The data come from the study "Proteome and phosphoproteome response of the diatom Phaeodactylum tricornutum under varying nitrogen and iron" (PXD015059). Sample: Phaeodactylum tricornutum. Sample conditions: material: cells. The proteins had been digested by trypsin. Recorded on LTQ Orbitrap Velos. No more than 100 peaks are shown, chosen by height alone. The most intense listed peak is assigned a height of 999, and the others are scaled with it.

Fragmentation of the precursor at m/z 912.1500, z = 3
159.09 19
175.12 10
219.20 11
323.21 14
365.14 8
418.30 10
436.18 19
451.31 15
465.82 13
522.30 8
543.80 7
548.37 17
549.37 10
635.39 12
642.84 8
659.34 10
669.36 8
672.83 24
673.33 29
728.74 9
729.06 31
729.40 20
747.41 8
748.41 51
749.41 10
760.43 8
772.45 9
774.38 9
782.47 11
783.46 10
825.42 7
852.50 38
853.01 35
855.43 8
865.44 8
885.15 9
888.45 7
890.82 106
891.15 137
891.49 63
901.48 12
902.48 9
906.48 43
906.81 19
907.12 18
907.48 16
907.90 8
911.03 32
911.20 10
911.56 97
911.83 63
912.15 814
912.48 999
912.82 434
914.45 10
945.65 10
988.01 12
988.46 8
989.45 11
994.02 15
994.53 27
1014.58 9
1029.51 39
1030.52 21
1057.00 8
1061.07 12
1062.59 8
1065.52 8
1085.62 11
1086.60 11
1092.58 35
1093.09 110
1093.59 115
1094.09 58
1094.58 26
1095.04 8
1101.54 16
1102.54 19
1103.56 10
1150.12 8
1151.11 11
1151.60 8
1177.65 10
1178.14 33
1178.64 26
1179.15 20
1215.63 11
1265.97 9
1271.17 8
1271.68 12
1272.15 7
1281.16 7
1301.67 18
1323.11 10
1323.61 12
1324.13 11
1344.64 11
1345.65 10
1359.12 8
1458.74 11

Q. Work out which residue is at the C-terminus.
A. R = arginine.

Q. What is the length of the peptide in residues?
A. The peptide is 21 residues long.

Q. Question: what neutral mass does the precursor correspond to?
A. 2733.428 Da [(m/z − 1.00728) × 3].

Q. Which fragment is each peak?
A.
175.12,y_1
522.30,y_4
635.39,y_5
772.45,y_6
901.48,y_7
1014.58,y_8
1085.62,y_9
1301.67,y_11
994.02,y_17^2
1151.11,y_20^2
748.41,b_4
1086.60,b_7
642.84,y_11-NH3^2
1215.63,b_19-NH3^2
1272.15,b_20-NH3^2
890.82,precursor-CH4SO^3
906.48,precursor-NH3^3
912.15,precursor^3
749.41,b_4 M+1
891.15,precursor-CH4SO^3 M+1
891.49,precursor-CH4SO^3 M+2
906.81,precursor-NH3^3 M+1
912.48,precursor^3 M+1
912.82,precursor^3 M+2

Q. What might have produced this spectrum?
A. {"[iTRAQ8plex]-ENSIPLQSM[Oxidation]ISEALEHLSFLR": "99%"}

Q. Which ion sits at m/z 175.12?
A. m/z: 175.12 | Ion: y_1 | Description: the last residue (R), charge 1+